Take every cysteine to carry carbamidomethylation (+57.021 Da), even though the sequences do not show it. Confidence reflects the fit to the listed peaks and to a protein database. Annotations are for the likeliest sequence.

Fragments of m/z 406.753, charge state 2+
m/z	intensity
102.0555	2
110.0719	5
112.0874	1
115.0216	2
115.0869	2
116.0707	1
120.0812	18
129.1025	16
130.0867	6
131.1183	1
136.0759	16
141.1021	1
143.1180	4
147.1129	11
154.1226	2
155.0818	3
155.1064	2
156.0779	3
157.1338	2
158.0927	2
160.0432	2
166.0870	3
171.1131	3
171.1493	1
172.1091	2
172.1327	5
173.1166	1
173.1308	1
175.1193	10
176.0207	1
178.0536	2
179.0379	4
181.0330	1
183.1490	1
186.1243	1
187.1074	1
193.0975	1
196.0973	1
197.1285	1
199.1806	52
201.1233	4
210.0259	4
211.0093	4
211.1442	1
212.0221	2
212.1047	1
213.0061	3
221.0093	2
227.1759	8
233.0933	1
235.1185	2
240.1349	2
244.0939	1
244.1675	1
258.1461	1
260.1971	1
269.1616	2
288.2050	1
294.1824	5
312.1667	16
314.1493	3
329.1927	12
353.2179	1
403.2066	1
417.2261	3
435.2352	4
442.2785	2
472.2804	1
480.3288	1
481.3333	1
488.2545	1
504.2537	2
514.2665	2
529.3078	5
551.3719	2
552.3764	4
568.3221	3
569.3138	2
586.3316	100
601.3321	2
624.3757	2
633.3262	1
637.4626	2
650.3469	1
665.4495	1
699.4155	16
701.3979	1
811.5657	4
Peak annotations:
| m/z | ion |
|---|---|
| 586.3316 | y6 |
| 199.1806 | a2 |
| 312.1667 | y3-NH3 |
| 699.4155 | y7 |
| 329.1927 | y3 |
| 175.1193 | y1 |
| 227.1759 | b2 |
| 529.3078 | y5 |
| 201.1233 | SL internal |
| 143.1180 | IG-CO internal |
| 568.3221 | y6-H2O |
| 171.1131 | IG internal |
| 155.0818 | PG internal |
| 442.2785 | y4 |
| 240.1349 | IGS-H2O internal |
| 158.0927 | y1-NH3 |
| 183.1490 | LP-CO internal |
| 258.1461 | IGS internal |
| 112.0874 | Imm-R-NH3 |
| 211.1442 | LP internal |
| 353.2179 | b4-H2O |
Best hit: IIGSLPGR
Confidence in the match: toss-up
Other possibilities: ILGSLPGR - toss-up
Leucine and isoleucine cannot be told apart here.

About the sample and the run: Proteolytic enzyme: trypsin. What were the spectra measured on? Orbitrap Fusion. Fragments with a clear isotope pattern were recalculated as singly charged ions.